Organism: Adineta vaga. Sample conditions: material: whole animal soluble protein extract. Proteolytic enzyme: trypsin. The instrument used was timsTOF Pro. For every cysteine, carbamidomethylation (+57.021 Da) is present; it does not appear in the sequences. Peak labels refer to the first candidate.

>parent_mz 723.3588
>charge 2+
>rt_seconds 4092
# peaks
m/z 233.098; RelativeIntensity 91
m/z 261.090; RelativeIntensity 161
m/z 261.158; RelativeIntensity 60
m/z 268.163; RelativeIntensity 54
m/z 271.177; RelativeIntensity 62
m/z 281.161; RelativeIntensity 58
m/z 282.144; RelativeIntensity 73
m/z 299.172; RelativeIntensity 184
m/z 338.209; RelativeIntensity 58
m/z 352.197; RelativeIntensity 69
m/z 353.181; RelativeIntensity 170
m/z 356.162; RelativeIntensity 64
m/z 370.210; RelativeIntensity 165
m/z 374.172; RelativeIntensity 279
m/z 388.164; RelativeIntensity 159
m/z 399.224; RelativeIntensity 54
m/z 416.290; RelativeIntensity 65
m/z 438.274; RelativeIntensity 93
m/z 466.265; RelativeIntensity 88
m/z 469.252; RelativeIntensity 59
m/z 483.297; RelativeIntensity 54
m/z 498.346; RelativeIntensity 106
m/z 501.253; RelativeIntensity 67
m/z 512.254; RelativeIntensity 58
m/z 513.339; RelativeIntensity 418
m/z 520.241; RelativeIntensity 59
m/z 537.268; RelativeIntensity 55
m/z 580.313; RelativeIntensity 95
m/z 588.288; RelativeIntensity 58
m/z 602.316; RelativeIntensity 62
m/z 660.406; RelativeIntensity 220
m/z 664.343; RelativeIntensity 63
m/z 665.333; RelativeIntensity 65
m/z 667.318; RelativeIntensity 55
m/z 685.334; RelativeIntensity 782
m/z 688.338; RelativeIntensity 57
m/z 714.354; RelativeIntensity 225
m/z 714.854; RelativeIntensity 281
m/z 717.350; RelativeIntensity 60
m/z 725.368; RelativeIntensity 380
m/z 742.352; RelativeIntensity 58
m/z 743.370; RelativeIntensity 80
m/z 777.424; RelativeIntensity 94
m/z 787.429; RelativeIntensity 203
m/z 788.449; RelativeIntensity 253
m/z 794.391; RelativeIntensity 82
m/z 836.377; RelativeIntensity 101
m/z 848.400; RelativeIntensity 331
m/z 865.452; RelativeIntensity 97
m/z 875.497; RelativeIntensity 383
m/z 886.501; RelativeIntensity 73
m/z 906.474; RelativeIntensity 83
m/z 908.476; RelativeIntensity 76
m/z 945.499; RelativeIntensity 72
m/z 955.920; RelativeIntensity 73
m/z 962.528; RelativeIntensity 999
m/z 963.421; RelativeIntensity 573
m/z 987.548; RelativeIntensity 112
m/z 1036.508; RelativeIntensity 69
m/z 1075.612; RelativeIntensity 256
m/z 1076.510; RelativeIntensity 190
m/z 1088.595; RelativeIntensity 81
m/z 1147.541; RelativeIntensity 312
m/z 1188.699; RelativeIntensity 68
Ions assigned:
- y3+ +TMH, 388.164
- y4+ +L, 501.253
- y5+ +S, 588.288
- y6+ +P, 685.334
- y7+ +Y, 848.400
- y8+ +D, 963.421
- y9+ +I, 1076.510
- y10+ +A, 1147.541
- b3+ +QGI, 299.172
- b4+ +A, 370.210
- b5+ +I, 483.297
- y6-H2O+, 667.318
- b3-H2O+, 281.161
- b3-NH3+, 282.144
- b4-H2O+, 352.197
- b4-NH3+, 353.181
- b5-NH3+, 466.265
- b6-H2O+, 580.313
- b7-H2O+, 743.370
- a3+, 271.177
- precursor-H2O++, 714.354
- precursor-NH3++, 714.854
- TM internal, 233.098
- PSLT internal, 399.224
Assignment: QGIAIDYPSLTMH
Confidence: 99%
Modified residues: none
Chemical formula: C64H100N16O20S
Calculated mass: 1444.7021 Da
Precursor error: +0.7 ppm
Explained intensity: 43%
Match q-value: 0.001
Observed mass: 1444.703 Da
Termini: one end was not made by the enzyme
Residues whose order the peaks leave open: Q1-I3, T11-H13